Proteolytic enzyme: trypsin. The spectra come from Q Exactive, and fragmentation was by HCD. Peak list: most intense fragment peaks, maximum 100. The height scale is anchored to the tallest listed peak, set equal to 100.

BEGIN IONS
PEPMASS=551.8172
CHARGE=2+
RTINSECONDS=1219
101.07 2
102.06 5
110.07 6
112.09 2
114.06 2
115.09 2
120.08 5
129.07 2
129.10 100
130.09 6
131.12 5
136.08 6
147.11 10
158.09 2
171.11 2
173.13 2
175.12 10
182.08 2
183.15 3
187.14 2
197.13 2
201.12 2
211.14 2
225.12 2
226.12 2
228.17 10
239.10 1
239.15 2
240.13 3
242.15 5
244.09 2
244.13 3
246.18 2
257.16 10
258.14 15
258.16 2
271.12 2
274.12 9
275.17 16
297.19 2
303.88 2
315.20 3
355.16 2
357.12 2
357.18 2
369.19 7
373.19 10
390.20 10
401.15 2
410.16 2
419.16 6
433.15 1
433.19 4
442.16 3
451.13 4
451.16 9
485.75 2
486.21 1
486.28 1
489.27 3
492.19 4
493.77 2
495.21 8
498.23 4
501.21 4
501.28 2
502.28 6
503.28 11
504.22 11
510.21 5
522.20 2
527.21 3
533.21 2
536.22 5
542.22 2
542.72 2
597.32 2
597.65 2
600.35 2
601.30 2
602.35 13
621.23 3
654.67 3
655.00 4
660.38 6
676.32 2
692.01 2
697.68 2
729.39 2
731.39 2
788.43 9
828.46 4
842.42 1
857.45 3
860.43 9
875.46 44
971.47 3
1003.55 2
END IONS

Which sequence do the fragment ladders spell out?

Precursor m/z 551.8172, charge 2+, neutral mass 1101.620 Da.

y ions read from the C-terminal end; the starting point is water plus a proton (19.018):
y1 147.11: +128.09 = K
y2 275.17: +128.06 = Q
y3 390.20: +115.03 = D
y4 503.28: +113.08 = L/I
y5 602.35: +99.07 = V
y6 788.43: +186.08 = W
y7 875.46: +87.03 = S
y8 1003.55: +128.09 = K
Last y -> MH+ (whole peptide): 99.08 = V

Start at 1.007 (a proton) and follow the b series from the N-terminus:
b2 228.17: +227.16 = a mass that would fit K + V
b3 315.20: +87.03 = S
b4 501.28: +186.08 = W
b5 600.35: +99.07 = V
b7 828.46: +228.11 = a mass that would fit D + L/I, or E + V, or M + P
MH+ less water exceeds the last b ion by 256.16, corresponding to a mass that would fit K + Q

VKSWVIDQK matches; calculated mass 1101.618 Da. The steps do not tell L from I, so the letters chosen there are not shown by the ladders.

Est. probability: 99%
Peak identities:
129.10  y1-H2O
875.46  y7
275.17  y2
258.14  y2-NH3
602.35  y5
503.28  y4
373.19  SWV internal
228.17  b2
147.11  y1
257.16  y2-H2O
390.20  y3
788.43  y6
502.28  y8²⁺
130.09  y1-NH3
828.46  b7
315.20  b3
857.45  y7-H2O
211.14  b2-NH3
600.35  b5
357.18  IDQ internal
101.07  Imm-Q
1003.55  y8
297.19  b3-H2O
501.28  b4
493.77  y8-NH3²⁺